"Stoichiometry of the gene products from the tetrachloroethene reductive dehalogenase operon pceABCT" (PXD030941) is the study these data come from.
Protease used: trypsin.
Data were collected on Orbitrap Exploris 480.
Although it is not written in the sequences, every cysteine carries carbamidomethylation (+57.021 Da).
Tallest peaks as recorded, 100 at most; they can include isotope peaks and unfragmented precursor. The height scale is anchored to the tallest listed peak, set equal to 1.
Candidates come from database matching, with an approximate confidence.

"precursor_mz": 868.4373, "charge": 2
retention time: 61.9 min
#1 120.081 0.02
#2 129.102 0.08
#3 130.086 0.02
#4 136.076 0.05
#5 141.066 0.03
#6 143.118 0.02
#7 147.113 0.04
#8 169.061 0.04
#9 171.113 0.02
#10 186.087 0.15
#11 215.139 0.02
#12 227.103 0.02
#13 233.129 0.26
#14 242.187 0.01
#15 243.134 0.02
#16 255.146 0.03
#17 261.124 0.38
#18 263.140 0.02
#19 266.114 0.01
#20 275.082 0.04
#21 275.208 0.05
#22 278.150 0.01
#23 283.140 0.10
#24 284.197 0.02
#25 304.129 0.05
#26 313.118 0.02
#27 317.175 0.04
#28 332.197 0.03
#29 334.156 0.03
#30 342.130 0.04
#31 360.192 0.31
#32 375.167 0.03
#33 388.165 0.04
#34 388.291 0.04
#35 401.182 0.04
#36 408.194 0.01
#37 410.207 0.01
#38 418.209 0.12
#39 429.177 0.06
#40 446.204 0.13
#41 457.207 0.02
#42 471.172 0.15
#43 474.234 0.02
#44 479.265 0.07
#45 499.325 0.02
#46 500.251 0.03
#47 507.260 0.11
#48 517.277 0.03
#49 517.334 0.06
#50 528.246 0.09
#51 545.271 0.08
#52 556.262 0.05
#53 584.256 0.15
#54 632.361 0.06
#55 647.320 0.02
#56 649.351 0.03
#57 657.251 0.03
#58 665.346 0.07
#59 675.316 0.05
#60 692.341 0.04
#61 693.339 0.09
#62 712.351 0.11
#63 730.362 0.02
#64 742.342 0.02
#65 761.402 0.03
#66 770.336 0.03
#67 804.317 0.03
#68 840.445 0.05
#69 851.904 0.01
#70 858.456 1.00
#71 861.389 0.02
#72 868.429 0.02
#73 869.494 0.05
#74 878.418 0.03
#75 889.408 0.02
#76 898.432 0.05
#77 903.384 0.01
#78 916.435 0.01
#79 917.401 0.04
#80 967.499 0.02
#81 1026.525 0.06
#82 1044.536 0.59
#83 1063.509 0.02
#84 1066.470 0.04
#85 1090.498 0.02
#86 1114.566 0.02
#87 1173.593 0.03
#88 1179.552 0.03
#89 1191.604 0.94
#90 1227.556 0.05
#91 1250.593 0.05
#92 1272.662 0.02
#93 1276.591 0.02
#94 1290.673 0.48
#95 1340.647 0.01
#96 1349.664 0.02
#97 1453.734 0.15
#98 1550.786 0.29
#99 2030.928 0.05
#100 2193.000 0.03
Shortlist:
* ANPYVFWPEDEIKK [firm]
Modified residues: none; Molecular formula: C83H118N18O23; Calculated monoisotopic mass: 1734.8617 Da; Error: -1.0 ppm; Explained intensity: 83%; Backbone bonds with an ion: 12 of 13; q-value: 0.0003; Neutral mass: 1734.860 Da; Order taken from the database: A1-N2
Peak identities: Imm-F at 120.081, y1-18 at 129.102, y1-17 at 130.086, Imm-Y at 136.076, y1 at 147.113, b2-17 at 169.061, b2 at 186.087, EI-28 internal at 215.139, PE internal at 227.103, PY-28 internal at 233.129, IK internal at 242.187, EI internal at 243.134, a3 at 255.146, PY internal at 261.124, YV internal at 263.140, b3-17 at 266.114, y2 at 275.208, b3 at 283.140, FW internal at 334.156, PED internal at 342.130, PYV internal at 360.192, NPY internal at 375.167, y3 at 388.291, YVF internal at 410.207, a4 at 418.209, b4-17 at 429.177, b4 at 446.204, PEDE internal at 471.172, NPYV internal at 474.234, y4-18 at 499.325, PYVF internal at 507.260, a5 at 517.277, y4 at 517.334, b5-17 at 528.246, b5 at 545.271, PEDEI internal at 584.256, y5 at 632.361, b6-17 at 675.316, b6 at 692.341, PYVFW internal at 693.339, PEDEIK internal at 712.351, y6 at 761.402, y7-18 at 840.445, y7 at 858.456, b7-17 at 861.389, b7 at 878.418, y8-18 at 1026.525, y8 at 1044.536, y9-18 at 1173.593, y9 at 1191.604, y10-18 at 1272.662, y10 at 1290.673, y11 at 1453.734, y12 at 1550.786